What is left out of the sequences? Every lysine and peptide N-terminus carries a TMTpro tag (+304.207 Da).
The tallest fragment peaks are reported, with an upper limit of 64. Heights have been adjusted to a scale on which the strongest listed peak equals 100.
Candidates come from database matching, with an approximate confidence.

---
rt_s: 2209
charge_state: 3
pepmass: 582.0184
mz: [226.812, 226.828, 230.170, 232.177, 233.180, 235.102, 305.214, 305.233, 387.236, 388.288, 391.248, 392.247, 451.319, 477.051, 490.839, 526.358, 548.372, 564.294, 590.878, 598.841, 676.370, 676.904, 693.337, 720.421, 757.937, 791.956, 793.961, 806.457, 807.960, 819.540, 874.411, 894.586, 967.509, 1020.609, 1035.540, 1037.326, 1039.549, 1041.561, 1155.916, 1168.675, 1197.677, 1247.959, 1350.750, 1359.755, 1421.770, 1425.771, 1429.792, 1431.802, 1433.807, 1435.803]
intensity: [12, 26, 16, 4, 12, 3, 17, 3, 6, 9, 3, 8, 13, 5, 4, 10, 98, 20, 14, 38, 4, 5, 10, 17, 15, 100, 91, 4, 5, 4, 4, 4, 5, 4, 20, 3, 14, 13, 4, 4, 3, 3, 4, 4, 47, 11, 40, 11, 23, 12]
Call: SGDEAKPK (99%)
Mods: only the fixed ones; Elemental formula: C58[13C]21H133N13[15N]6O23; Calculated mass: 1743.0348 Da; Precursor error: -0.8 ppm; Bond coverage: 6 of 7; Protein's organism: Bdellovibrio bacteriovorus; Order not fixed by the main ion series: G2-D3
Assigned peaks:
mz,ion
305.21,whole tag
392.25,b1
451.32,y1
490.84,y3^2
526.36,y4^2
548.37,y2
564.29,b3
590.88,y5^2
598.84,b6^2
676.90,y7^2
693.34,b4

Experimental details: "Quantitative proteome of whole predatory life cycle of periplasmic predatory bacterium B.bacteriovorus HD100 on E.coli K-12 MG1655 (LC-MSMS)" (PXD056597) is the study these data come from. The sample derives from Bdellovibrio bacteriovorus HD100. Proteins were cut into peptides with trypsin. Recorded on Orbitrap Fusion Lumos.